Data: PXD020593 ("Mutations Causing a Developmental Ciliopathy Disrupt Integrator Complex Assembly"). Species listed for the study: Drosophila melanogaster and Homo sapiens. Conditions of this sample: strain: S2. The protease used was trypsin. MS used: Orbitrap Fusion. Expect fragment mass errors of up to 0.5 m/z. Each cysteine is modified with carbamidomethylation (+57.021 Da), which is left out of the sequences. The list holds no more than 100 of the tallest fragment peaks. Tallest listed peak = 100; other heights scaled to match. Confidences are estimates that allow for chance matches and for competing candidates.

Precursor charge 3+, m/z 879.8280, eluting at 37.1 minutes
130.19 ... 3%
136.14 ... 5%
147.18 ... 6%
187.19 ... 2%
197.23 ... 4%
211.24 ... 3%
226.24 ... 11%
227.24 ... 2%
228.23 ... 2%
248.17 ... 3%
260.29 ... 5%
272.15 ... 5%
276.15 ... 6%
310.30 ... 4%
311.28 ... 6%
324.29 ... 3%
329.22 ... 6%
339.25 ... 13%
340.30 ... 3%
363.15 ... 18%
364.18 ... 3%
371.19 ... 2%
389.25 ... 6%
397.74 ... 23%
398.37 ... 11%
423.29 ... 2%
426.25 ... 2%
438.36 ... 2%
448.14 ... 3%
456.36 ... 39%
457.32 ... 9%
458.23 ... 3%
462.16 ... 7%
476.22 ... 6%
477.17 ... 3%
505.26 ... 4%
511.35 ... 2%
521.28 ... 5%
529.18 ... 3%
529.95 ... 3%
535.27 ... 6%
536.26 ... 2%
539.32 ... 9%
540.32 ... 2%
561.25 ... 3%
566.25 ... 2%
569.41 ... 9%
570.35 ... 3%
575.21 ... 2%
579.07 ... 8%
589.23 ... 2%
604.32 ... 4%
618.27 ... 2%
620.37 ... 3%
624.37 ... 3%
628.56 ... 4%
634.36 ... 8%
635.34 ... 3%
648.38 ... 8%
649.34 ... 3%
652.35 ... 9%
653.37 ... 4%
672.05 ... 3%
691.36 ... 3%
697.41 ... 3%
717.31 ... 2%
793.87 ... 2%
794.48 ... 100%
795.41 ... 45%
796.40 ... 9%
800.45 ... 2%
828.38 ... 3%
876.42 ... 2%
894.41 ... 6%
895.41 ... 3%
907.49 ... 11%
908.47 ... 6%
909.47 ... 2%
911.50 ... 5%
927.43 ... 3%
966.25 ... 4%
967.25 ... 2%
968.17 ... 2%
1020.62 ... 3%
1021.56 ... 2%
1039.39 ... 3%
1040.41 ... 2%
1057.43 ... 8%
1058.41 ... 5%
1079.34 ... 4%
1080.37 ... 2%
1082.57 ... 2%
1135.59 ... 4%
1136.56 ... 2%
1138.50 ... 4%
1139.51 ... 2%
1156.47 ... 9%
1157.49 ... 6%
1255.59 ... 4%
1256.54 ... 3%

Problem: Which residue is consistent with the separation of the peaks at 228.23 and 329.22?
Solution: Measured gap 100.99 versus residue mass 101.05: a match to threonine (T).

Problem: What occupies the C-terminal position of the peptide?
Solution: K = lysine.

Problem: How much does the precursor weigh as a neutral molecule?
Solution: The neutral mass is 2636.462 Da, from (m/z − 1.00728) × 3.

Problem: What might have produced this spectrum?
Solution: IGGTPIIGGQYVVSCDLIPQLPVIK (99%)

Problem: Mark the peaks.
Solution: y7 at 794.48, y7 isotope at 795.41, y4 at 456.36, y7²⁺ at 397.74, y8 at 907.49, b7 at 652.35, y4 isotope at 457.32, b12 at 1156.47, b6 at 539.32, y5 at 569.41, y11²⁺ at 648.38, b7-H2O at 634.36, b11 at 1057.43, b4 at 329.22, y8 isotope at 908.47, b12 isotope at 1157.49, y1 at 147.18, b10 at 894.41, b6-H2O at 521.28, y2 at 260.29, Imm-Y at 136.14, b11 isotope at 1058.41, b7 isotope at 653.37, b13 at 1255.59, y10 at 1135.59, b7-H2O isotope at 635.34, y5 isotope at 570.35, y6 at 697.41, y9 at 1020.62, b13 isotope at 1256.54, b10 isotope at 895.41, b10-H2O at 876.42, b6 isotope at 540.32, y10 isotope at 1136.56, b5 at 426.25, y9 isotope at 1021.56, b3 at 228.23

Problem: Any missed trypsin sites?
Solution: Zero.

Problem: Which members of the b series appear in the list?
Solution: b3, b4, b5, b6, b7, b10, b11, b12 and b13.